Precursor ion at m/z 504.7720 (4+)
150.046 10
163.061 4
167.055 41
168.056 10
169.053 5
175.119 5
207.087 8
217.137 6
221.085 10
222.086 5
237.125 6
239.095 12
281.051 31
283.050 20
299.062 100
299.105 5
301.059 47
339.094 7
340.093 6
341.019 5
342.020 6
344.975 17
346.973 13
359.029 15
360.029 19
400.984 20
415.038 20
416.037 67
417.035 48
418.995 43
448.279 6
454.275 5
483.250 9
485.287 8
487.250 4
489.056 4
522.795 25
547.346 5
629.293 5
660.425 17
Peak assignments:
y4: 448.279
y5: 547.346
y6: 660.425
b11^2: 629.293
a2: 237.125
Possible peptides:
1. YTSKDGKESNFVLVSTLK, probability 60%

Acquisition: The sample material stems from Streptococcus pneumoniae D39. Conditions of this sample: strain: D39; material: cell lysate; medium: C+Y medium; time: exponential phase (OD600 0.2); extract: GFP-Trap pull-down. Digestion was done with trypsin. MS/MS acquired on Orbitrap Exploris 480.